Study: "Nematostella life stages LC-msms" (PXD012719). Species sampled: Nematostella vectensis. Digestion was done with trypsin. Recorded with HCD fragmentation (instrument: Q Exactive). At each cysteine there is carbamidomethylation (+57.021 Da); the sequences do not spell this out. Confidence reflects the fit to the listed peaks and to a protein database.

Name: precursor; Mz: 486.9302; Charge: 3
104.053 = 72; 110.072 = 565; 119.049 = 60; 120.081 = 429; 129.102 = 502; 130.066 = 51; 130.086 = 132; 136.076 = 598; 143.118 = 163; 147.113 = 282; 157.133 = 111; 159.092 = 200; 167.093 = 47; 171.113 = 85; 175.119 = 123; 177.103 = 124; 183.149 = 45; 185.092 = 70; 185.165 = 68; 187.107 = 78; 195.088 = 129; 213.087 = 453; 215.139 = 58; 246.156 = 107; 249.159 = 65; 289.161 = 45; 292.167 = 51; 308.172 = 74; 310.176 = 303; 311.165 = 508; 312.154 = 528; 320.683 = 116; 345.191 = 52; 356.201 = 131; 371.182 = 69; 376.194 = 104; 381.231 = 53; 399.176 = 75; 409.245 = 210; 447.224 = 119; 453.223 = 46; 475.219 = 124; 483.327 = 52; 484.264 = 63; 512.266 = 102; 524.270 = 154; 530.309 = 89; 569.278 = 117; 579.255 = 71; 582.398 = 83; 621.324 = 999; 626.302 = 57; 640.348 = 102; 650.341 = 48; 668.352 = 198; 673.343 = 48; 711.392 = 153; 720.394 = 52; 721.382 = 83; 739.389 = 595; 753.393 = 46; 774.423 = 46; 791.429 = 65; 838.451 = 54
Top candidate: GFGHIGVAVPDVYK
Estimated probability: 99%
Modified residues: none | Elemental formula: C69H103N17O18 | Theoretical neutral mass: 1457.7667 Da | Precursor error: +1.4 ppm | Intensity explained: 78% | From protein: lactoylglutathione lyase (NEMVEDRAFT_v1g236995, A7S7N5) | Species: Nematostella vectensis | Neutral mass: 1457.769 Da | Stretches of unproven order: G1-H4
Annotated peaks: 147.113 y(1), 310.176 y(2), 409.245 y(3), 524.270 y(4), 621.324 y(5), 311.165 y(5)^2, 720.394 y(6), 791.429 y(7), 399.176 b(4), 512.266 b(5), 569.278 b(6), 668.352 b(7), 739.389 b(8), 838.451 b(9), 129.102 y(1)-H2O, 130.086 y(1)-NH3, 292.167 y(2)-H2O, 650.341 b(7)-H2O, 721.382 b(8)-H2O, 177.103 a(2), 371.182 a(4), 484.264 a(5), 711.392 a(8), 143.118 internal IG-CO, 167.093 internal GH-CO, 171.113 internal IG, 185.092 internal PD-CO, 195.088 internal GH, 213.087 internal PD, 308.172 internal GHI, 312.154 internal VPD, 475.219 internal PDVY, 110.072 imm H, 120.081 imm F, 136.076 imm Y